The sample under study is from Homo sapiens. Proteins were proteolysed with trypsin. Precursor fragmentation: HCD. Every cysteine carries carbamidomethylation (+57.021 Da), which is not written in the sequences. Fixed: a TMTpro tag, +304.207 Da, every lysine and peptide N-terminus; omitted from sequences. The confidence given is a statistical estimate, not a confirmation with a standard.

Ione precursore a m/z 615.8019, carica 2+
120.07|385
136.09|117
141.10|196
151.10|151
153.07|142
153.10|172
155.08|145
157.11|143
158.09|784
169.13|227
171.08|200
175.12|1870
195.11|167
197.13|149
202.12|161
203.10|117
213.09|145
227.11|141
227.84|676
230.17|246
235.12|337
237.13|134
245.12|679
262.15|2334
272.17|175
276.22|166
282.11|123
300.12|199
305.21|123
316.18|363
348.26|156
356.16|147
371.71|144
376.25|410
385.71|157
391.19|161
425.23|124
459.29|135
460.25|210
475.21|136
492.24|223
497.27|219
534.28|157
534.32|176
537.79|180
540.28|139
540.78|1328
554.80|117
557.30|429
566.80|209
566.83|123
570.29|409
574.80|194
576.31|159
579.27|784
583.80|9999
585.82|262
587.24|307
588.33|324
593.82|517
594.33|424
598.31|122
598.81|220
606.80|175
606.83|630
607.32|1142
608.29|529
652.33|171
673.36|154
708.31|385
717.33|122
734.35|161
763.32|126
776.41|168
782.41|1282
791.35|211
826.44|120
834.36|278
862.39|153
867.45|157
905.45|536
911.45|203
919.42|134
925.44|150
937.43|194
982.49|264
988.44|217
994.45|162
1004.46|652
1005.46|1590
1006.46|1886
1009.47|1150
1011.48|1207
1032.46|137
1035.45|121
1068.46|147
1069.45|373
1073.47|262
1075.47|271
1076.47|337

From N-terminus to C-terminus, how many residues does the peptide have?
Its length is 8 residues.

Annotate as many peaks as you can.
[(175.12, "y1 +R"), (262.15, "y2 +S"), (391.19, "y3 +E"), (492.24, "y4 +T"), (579.27, "y5 +S"), (708.31, "y6 +E"), (376.25, "b1 +A"), (652.33, "b3 +M[Oxidation]E"), (157.11, "y1-H2O"), (158.09, "y1-NH3"), (245.12, "y2-NH3"), (475.21, "y4-NH3"), (791.35, "y7-CH4SO"), (459.29, "b2-CH4SO"), (588.33, "b3-CH4SO"), (776.41, "b5-CH4SO"), (905.45, "b6-CH4SO"), (348.26, "a1"), (583.80, "precursor-CH4SO++"), (606.80, "precursor-H2O++"), (305.21, "intact tag")]

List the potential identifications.
AM[Oxidation]ESTESR
ID confidence: 0.99
Next best: -

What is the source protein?
Double-stranded RNA-specific adenosine deaminase (ADAR, P55265), residues 980 to 987.

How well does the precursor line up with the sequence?
+0.8 ppm, based on a calculated m/z of 615.8014.

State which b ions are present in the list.
b1 and b3.

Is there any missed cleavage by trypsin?
No.